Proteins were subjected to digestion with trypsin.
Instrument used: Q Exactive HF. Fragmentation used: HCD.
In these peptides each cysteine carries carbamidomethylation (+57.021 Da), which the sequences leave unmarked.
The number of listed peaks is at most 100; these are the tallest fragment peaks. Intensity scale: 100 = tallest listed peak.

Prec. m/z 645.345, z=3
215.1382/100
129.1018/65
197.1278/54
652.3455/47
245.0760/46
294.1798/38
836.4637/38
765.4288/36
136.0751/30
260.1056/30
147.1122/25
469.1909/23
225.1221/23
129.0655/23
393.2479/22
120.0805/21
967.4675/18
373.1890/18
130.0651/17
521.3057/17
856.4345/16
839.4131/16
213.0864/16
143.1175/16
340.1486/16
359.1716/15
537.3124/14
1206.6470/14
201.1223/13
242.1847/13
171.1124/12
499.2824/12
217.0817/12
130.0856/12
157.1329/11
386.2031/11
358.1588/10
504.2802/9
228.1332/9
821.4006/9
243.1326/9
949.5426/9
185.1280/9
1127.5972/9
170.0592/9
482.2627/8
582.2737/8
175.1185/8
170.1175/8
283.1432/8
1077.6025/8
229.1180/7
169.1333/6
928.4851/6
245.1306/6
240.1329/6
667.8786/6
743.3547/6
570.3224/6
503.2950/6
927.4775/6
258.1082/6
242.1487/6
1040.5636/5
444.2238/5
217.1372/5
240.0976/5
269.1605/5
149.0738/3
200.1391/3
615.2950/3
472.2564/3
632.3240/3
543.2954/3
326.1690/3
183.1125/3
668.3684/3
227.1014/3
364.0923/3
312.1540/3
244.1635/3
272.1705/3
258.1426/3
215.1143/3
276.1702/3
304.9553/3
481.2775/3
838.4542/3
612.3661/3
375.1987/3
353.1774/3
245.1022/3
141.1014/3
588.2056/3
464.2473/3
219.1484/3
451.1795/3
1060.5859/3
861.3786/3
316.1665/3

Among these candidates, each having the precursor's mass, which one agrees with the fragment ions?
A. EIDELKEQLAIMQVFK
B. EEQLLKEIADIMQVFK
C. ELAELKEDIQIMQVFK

Choice A (EIDELKEQLAIMQVFK).

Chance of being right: 0.99
Interpreted peaks:
120.0805	F immonium
129.1018	y1-H2O+
130.0856	y1-NH3+
147.1122	y1+
157.1329	int. LA-CO
185.1280	int. LA
197.1278	y3++
200.1391	int. QV-CO
201.1223	int. ID-CO
215.1382	a2+
217.0817	int. DE-CO
217.1372	int. IM-CO
225.1221	b2-H2O+
228.1332	int. QV
229.1180	int. ID
240.0976	int. EQ-H2O
240.1329	int. KE-H2O
242.1487	int. QL
242.1847	int. LK
243.1326	b2+
245.0760	int. DE
245.1306	int. IM
258.1082	int. EQ
258.1426	int. KE
260.1056	int. MQ
276.1702	y2-H2O+
294.1798	y2+
316.1665	int. AIM
340.1486	b3-H2O+
358.1588	b3+
359.1716	int. MQV
373.1890	int. IMQ
375.1987	int. QVF
386.2031	int. KEQ
393.2479	y3+
444.2238	int. AIMQ
469.1909	b4-H2O+
472.2564	int. IMQV
499.2824	int. LKEQ
503.2950	y4-H2O+
504.2802	y4-NH3+
521.3057	y4+
582.2737	b5-H2O+
652.3455	y5+
667.8786	y11++
765.4288	y6+
836.4637	y7+
839.4131	b7-H2O+
949.5426	y8+
967.4675	b8-H2O+
1060.5859	y9-NH3+
1077.6025	y9+
1206.6470	y10+